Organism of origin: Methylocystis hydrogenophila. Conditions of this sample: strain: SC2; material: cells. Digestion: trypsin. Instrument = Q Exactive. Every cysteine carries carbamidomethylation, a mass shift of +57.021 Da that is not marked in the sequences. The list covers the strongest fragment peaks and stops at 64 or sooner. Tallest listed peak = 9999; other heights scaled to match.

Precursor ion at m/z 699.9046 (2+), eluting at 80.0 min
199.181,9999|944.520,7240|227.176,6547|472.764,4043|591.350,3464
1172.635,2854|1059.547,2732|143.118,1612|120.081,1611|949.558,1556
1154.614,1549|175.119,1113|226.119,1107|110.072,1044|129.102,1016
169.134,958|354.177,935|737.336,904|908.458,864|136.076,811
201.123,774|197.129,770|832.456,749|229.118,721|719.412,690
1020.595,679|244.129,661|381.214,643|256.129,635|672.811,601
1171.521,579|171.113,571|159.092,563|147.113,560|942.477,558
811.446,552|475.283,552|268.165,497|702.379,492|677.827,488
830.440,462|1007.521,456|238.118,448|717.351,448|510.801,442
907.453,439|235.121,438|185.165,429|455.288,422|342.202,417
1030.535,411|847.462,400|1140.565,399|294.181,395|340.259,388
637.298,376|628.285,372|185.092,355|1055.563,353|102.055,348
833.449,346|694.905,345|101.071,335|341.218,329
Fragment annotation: y1+ +K 147.113, y2+ +F 294.181, y3+ +S 381.214, y5+ +PL 591.350, y6+ +Q 719.412, y7+ +Q 847.462, y8+ +P 944.520, y8++ 472.764, y9+ +D 1059.547, y10+ +I 1172.635, b2+ +II 227.176, b3+ +I 340.259, b4+ +D 455.288, y1-H2O+ 129.102, y6-NH3+ 702.379, y7-NH3+ 830.440, y10-H2O+ 1154.614, a2+ 199.181, LS internal 201.123, PQ internal 226.119, ID internal 229.118, IID internal 342.202, PQQ internal 354.177, imm Q 101.071, imm F 120.081
Call: IIIDPQQPLSFK (prob. 0.99)
Modified residues: none
Formula: C66H107N15O18
Calculated monoisotopic mass: 1397.7919 Da
Error: +2.0 ppm
Explained intensity: 67%
Bond coverage: 9 of 11
Order taken from the database: P8-L9
Probable co-eluting peptide: GIPTDIHHEEGVSAAEVIMTQLHAGGK, 4+, precursor 700.10. Ions: b2+ 171.113, b3+ 268.165, y8+ 811.446, y9+ 942.477, y10+ 1055.563